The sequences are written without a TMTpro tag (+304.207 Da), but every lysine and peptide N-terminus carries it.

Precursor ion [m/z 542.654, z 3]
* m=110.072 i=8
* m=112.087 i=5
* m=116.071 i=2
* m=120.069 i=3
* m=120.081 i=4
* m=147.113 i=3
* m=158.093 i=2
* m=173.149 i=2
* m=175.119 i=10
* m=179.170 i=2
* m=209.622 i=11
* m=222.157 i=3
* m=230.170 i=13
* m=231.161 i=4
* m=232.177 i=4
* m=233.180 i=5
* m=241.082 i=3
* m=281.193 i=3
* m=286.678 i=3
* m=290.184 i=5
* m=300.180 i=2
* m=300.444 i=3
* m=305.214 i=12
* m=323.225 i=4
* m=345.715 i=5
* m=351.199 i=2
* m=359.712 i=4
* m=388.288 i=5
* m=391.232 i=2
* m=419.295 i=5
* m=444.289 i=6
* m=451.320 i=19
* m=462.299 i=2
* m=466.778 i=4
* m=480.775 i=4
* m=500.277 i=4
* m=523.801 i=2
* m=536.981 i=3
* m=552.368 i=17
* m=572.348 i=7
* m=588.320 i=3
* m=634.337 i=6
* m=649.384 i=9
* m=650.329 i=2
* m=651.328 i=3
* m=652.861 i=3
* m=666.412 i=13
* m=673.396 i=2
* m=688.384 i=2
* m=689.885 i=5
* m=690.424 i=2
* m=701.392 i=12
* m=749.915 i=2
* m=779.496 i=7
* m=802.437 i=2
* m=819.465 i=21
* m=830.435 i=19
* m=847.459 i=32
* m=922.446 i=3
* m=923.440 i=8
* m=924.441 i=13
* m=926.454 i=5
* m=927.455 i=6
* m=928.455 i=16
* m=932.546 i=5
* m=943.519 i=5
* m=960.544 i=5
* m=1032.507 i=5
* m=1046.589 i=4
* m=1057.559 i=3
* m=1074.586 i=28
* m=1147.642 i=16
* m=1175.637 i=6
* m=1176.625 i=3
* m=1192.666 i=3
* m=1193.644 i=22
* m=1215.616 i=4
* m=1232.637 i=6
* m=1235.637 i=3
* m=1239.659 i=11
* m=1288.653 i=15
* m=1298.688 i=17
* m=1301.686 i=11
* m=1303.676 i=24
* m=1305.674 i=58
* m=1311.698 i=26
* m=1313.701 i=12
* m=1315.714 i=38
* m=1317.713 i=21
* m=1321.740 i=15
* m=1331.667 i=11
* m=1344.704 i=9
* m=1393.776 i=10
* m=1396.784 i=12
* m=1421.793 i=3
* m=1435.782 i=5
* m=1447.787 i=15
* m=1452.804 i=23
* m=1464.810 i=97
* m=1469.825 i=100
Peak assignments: 819.465 b4, 451.320 y1, 1147.642 a7, 305.214 tag ion, 572.348 b2-NH3, 1175.637 b7, 345.715 b3²⁺, 112.087 R-NH3 immonium, 932.546 b5, 231.161 b1²⁺, 466.778 b5²⁺, 286.678 b2-NH3²⁺, 588.320 b7²⁺, 536.981 precursor-NH3³⁺, 673.396 b3-NH3, 802.437 b4-NH3, 690.424 b3
Match: RQTELQDK [90%]
Theoretical neutral mass: 1624.9394 Da | Bonds covered: 5 of 7 | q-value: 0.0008 | Species: Homo sapiens | Neutral mass: 1624.940 Da | Residues the ladder does not order: Q2-T3, Q6-D7

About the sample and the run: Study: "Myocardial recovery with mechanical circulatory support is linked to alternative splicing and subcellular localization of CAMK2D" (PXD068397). The material is from Homo sapiens. Proteins were digested with trypsin. Source instrument: Q Exactive HF-X. The peak lists were processed by MaxQuant, which moves fragments of known charge to their 1+ m/z.